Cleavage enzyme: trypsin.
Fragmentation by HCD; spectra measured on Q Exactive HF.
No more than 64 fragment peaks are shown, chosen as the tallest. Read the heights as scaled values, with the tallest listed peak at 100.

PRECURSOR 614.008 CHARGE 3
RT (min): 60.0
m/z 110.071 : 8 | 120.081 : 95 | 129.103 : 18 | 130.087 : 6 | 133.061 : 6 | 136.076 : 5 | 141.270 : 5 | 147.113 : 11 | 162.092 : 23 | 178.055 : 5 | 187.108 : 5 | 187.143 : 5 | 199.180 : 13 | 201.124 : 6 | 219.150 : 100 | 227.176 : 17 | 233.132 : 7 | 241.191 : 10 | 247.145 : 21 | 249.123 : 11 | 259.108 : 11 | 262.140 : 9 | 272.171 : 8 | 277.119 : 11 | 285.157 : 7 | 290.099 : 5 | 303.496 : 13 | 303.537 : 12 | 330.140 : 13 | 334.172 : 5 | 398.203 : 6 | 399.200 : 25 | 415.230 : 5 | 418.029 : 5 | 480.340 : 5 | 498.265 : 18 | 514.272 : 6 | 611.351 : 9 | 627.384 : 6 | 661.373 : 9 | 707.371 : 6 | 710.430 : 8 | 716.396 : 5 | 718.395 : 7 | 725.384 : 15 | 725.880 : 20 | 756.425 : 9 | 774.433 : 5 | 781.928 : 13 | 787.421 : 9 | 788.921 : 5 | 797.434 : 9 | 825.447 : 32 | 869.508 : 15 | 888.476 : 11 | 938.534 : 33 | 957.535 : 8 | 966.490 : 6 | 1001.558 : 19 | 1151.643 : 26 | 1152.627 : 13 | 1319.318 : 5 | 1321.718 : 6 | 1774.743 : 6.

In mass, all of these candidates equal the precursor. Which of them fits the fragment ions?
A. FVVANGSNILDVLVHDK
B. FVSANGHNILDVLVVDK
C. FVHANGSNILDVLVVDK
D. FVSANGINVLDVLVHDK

Answer: D

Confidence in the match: 0.99
Fragment ions: {"110.071": "H immonium", "120.081": "F immonium", "129.103": "y1-H2O", "130.087": "y1-NH3", "147.113": "y1", "187.108": "int(VS)", "219.150": "a2", "247.145": "b2", "262.140": "y2", "285.157": "int(NGI)", "330.140": "int(SANG)", "334.172": "b3", "399.200": "y3", "498.265": "y4", "611.351": "y5", "661.373": "y12++", "710.430": "y6", "718.395": "y13++", "788.921": "y15-NH3++", "797.434": "y15++", "825.447": "y7", "938.534": "y8", "1151.643": "y10"}